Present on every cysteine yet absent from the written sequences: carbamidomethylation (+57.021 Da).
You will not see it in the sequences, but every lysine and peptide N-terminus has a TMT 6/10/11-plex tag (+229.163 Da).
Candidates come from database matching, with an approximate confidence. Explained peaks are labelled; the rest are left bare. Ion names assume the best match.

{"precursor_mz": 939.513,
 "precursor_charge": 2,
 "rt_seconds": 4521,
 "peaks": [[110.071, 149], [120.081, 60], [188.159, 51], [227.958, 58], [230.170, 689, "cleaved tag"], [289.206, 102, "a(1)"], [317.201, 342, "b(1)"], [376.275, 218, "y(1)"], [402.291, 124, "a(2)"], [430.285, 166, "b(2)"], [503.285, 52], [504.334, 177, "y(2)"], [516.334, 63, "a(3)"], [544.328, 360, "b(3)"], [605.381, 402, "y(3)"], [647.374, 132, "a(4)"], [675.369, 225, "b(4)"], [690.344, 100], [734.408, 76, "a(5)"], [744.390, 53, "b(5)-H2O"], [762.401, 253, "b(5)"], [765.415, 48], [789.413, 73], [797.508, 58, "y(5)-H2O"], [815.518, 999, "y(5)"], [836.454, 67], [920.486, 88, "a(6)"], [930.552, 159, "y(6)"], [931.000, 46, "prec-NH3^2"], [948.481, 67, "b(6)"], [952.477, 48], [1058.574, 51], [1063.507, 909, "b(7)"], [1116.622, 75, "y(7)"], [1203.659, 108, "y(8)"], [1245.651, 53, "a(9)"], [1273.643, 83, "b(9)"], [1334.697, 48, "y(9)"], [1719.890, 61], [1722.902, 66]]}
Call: SINMSWDPITQK, high
Chemical formula: C78[13C]8H138N18[15N]2O24S
Monoisotopic mass: 1877.0123 Da
Share of listed intensity explained: 87%
Cleavages seen: 10 of 11
Taxon: Drosophila melanogaster
Residues the ladder does not order: P8-I9

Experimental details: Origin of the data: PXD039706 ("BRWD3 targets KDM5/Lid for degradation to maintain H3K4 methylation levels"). The sample was taken from Drosophila melanogaster. Experimental condition: material: embryos; time: 18-24 h after egg laying; extract: anti-HA immunoprecipitation; mixed conditions: BRWD3-HA IP and Oregon-R control IP, 3 replicates each. Proteins were proteolysed with trypsin. Which instrument and fragmentation? Orbitrap Fusion and HCD.